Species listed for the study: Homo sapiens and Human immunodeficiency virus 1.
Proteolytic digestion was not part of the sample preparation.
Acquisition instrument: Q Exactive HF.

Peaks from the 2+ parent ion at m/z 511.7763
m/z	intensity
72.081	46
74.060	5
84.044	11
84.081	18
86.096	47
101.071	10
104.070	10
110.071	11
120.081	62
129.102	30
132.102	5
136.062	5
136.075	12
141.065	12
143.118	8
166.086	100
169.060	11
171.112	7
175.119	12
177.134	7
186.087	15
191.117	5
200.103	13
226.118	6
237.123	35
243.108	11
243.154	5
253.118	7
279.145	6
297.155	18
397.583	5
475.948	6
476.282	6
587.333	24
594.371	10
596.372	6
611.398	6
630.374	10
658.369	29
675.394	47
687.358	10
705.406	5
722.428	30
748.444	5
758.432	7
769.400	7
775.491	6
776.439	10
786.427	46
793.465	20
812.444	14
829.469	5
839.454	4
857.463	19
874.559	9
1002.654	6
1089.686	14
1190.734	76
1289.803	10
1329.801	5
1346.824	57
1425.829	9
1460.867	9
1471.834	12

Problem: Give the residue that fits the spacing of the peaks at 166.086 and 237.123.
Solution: The residue mass of alanine (A) is 71.037, which matches the gap of 71.037.

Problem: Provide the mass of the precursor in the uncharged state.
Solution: 1021.538 Da, i.e. (m/z − 1.00728) × 2.

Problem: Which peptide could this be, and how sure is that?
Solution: VARLM[Oxidation]AQAF
Confidence in the match: confident

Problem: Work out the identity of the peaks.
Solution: 166.09 is y(1); 120.08 is imm(F); 86.10 is imm(L/I); 786.43 is b(7); 72.08 is imm(V); 237.12 is y(2); 722.43 is b(7)-CH4SO; 658.37 is b(6); 587.33 is b(5); 793.47 is b(8)-CH4SO; 857.46 is b(8); 84.04 is imm(Q-NH3); 594.37 is b(6)-CH4SO; 101.07 is imm(Q); 630.37 is a(6); 143.12 is a(2); 769.40 is b(7)-NH3; 758.43 is a(7); 171.11 is b(2); 829.47 is a(8); 839.45 is b(8)-H2O

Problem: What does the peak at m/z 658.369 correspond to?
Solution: The identity of the m/z 658.369 peak is b(6): the first 6 residues (VARLMA), charge 1+.